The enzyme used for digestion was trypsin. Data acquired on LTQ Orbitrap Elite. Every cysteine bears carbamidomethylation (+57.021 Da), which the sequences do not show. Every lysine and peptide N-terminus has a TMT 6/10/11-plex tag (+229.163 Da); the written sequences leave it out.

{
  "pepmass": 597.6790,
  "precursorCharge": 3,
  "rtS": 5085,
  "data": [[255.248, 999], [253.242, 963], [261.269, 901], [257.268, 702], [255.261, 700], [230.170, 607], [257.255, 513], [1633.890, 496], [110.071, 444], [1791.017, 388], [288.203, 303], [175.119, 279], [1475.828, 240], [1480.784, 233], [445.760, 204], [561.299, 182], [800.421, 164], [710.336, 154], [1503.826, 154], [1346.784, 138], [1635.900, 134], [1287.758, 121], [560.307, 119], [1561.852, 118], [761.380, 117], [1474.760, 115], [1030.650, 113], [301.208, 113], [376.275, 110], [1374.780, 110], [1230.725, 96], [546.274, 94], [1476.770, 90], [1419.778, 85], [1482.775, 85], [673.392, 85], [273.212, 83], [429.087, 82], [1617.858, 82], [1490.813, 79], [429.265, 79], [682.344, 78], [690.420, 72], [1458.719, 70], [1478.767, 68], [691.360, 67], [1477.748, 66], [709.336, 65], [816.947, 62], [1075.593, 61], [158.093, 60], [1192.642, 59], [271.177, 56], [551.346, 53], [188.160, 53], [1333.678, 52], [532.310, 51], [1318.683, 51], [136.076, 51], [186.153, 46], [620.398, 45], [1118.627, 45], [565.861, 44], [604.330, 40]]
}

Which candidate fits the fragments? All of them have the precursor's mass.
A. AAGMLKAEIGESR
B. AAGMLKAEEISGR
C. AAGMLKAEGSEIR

Answer: C

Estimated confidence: firm
Annotated peaks: 158.093 is y1-NH3, 175.119 is y1, 230.170 is cleaved tag, 271.177 is y2-NH3, 273.212 is a1, 288.203 is y2, 301.208 is b1, 429.265 is b3, 532.310 is a4, 551.346 is b7^2, 560.307 is b4, 561.299 is y5, 673.392 is b5, 761.380 is y7, 1030.650 is b6, 1118.627 is y8, 1230.725 is b8, 1287.758 is b9, 1346.784 is a10, 1374.780 is b10, 1419.778 is y11, 1475.828 is a11, 1490.813 is y12, 1503.826 is b11, 1791.017 is parent